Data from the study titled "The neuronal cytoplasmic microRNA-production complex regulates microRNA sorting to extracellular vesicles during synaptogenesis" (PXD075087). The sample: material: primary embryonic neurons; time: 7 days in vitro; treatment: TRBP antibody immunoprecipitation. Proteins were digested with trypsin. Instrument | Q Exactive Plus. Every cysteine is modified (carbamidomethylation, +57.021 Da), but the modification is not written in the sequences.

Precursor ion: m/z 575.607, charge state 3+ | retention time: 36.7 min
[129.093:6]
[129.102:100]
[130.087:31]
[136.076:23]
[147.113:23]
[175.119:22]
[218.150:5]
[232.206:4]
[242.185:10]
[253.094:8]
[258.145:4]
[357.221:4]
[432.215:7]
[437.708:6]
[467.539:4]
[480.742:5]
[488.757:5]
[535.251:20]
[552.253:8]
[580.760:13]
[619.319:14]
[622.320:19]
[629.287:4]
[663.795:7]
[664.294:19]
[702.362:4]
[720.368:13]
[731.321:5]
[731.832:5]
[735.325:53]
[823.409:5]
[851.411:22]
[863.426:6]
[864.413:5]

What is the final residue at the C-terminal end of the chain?
Lysine, symbol K.

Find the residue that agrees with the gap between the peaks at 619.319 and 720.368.
Here the gap is 101.049, a match for threonine (T) with its residue mass of 101.048.

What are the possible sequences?
ISRFDTMHDGPSYAK, probability 99%

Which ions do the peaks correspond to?
y1-H2O = 129.102, y1-NH3 = 130.087, Imm-Y = 136.076, y1 = 147.113, b7 = 851.411, b12-NH3^2 = 664.294, y6 = 622.320, b5 = 619.319, b6 = 720.368, b10^2 = 580.760, int HD = 253.094, b9^2 = 552.253, b12-H2O^2 = 663.795, y8^2 = 437.708, a7 = 823.409, y2 = 218.150, b11^2 = 629.287, b6-H2O = 702.362, b3 = 357.221

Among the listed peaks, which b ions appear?
b3, b5, b6, b7, b9, b10 and b11.

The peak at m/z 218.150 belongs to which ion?
The peak at m/z 218.150 is the ion y2, which here means the last 2 residues (AK), charge 1+.